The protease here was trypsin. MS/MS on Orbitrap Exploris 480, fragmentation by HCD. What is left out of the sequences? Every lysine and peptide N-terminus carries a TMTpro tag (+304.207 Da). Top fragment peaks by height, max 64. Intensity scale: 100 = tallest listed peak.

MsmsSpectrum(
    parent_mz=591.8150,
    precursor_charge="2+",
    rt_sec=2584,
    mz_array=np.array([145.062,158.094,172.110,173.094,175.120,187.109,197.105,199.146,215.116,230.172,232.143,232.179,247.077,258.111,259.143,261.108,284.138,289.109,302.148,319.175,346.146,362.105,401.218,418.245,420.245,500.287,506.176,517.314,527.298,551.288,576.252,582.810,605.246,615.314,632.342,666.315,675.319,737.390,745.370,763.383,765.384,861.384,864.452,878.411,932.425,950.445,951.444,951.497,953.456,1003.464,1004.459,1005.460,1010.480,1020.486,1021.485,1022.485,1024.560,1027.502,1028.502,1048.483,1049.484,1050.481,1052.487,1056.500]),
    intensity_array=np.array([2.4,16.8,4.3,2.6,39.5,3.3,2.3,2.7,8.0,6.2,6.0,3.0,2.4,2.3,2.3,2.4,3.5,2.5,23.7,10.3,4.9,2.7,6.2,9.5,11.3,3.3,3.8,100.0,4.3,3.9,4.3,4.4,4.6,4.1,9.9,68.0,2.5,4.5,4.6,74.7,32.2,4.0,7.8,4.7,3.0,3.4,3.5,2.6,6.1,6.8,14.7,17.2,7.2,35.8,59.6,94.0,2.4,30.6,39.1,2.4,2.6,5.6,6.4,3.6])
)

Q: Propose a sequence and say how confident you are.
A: DMDVVSGR
Confidence: 99%

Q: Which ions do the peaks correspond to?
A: 145.06: SG internal, 158.09: y1-17, 175.12: y1, 187.11: VS internal, 199.15: VV internal, 215.12: y2-17, 232.14: y2, 247.08: MD internal, 302.15: y3-17, 319.18: y3, 346.15: MDV internal, 401.22: y4-17, 418.25: y4, 420.25: b1, 500.29: y5-17, 517.31: y5, 551.29: b2, 582.81: parent-18^2, 615.31: y6-17, 632.34: y6, 666.32: b3, 737.39: a4, 745.37: y7-18, 763.38: y7, 765.38: b4, 864.45: b5

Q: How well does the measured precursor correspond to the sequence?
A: Theoretical m/z 591.8090; mass error +10.1 ppm.

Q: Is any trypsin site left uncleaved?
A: No.

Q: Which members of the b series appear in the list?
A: b1, b2, b3, b4 and b5.

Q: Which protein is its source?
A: Fibulin-5 (Fbln5, Q9WVH9), residues 352 to 359.